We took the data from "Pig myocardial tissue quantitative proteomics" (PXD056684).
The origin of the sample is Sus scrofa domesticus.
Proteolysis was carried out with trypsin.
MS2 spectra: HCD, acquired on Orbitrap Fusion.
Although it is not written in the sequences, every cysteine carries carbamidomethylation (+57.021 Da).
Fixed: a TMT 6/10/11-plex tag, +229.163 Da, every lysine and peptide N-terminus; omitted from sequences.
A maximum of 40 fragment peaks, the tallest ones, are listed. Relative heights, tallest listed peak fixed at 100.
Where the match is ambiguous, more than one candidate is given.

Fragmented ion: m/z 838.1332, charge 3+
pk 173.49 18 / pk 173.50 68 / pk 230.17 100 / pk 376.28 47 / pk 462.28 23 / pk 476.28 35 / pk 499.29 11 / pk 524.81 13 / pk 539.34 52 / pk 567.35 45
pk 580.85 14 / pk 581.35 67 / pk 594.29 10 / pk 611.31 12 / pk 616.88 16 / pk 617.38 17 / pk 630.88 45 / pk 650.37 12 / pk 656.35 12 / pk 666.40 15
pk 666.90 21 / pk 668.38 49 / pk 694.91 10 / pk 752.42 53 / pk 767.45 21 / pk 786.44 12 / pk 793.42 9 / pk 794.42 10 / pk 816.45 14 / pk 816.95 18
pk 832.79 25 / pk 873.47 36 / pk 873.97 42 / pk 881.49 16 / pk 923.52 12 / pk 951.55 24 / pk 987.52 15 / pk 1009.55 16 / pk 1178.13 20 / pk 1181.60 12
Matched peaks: 376.28 y1 +K; 539.34 y2 +Y; 668.38 y3 +E; 767.45 y4 +V; 881.49 y5 +N; 1009.55 y6 +Q; 1181.60 y8 +GD; 594.29 b3 +GCF; 951.55 b4 +K; 476.28 b4 2+; 524.81 b5 2+ +P; 581.35 b6 2+ +I; 630.88 b7 2+ +V; 666.40 b8 2+ +A; 694.91 b9 2+ +G; 752.42 b10 2+ +D; 816.45 b11 2+ +Q; 873.47 b12 2+ +N; 987.52 b14 2+ +VE; 650.37 y3-H2O; 230.17 cleaved tag; 666.90 b8 2+ isotope; 816.95 b11 2+ isotope; 873.97 b12 2+ isotope
Likeliest peptide: GCFKPIVAGDQNVEYK
Estimated confidence: near certain
Mass error: +0.5 ppm; Bond coverage: 13 of 15; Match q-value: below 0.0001; Order not shown by the fragments: G1-F3